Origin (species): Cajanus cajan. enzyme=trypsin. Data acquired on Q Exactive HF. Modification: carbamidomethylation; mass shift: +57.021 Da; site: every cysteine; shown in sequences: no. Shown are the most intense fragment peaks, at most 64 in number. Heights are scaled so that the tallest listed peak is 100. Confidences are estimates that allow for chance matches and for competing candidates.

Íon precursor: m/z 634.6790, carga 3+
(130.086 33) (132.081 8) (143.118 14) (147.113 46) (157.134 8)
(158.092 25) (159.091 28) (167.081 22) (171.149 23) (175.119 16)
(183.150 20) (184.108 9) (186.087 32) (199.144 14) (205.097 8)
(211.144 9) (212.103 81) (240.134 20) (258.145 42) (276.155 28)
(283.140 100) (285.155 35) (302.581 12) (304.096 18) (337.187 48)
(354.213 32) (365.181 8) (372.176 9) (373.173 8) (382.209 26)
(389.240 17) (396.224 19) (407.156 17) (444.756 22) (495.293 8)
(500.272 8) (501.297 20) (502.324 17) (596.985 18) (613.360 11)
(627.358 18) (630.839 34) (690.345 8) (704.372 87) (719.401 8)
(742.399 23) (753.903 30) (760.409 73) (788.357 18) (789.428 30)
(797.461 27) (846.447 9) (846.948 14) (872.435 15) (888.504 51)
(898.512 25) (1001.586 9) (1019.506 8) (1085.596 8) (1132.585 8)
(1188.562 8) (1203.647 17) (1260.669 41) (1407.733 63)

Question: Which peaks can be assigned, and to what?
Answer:
147.11: y1 +K
276.16: y2 +E
389.24: y3 +L
502.32: y4 +L
760.41: y6 +EE
888.50: y7 +K
444.76: y7++
1001.59: y8 +I
501.30: y8++
1203.65: y10 +SD
1260.67: y11 +G
630.84: y11++
1407.73: y12 +F
704.37: y12++
753.90: y13++ +V
789.43: y14++ +A
846.45: y15++ +N
596.99: y16+++ +P
211.14: b2 +IP
396.22: b4 +NA
495.29: b5 +V
130.09: y1-NH3
258.15: y2-H2O
613.36: y5-H2O
742.40: y6-H2O
183.15: a2
158.09: internal NA-CO
184.11: internal PN-CO
186.09: internal NA
205.10: internal FG
212.10: internal PN
283.14: internal PNA
285.16: internal NAV
372.18: internal EEL
373.17: internal GSDI
382.21: internal PNAV
407.16: internal FGSD
500.27: internal IKEE
846.95: y15++ iso1

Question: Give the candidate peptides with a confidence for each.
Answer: IPNAVFGSDIKEELLEK (confidence 0.99)